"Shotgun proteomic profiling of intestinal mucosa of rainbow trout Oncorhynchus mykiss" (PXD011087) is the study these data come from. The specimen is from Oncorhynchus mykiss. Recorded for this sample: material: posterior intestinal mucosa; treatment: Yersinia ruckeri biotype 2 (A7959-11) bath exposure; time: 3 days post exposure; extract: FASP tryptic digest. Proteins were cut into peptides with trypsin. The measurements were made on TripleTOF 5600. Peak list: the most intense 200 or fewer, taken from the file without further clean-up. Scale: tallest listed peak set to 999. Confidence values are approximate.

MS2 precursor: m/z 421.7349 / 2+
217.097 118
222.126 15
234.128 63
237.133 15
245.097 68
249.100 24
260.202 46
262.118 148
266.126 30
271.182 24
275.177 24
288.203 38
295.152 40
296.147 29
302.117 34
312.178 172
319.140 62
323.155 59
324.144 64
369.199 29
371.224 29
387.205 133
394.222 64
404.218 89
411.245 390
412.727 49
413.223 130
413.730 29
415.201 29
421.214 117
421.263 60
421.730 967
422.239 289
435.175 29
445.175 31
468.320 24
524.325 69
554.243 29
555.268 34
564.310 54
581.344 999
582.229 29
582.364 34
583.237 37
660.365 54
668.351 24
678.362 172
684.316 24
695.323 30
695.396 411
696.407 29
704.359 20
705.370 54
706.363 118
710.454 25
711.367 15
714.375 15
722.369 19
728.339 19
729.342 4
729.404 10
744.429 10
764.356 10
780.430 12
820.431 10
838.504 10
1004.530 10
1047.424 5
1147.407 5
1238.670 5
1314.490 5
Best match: FNGLVHR - confident
Modified residues: none
Formula: C38H59N13O9
Mass error: -0.7 ppm
Residues the ladder does not order: none
Explained peaks:
581.34	y5
695.40	y6
411.25	y3
678.36	y6-NH3
312.18	y2
262.12	b2
413.22	parent-NH3^2
524.33	y4
394.22	y3-NH3
319.14	b3
412.73	parent-H2O^2
295.15	y2-NH3
302.12	b3-NH3
415.20	b4-NH3
668.35	b6
237.13	VH internal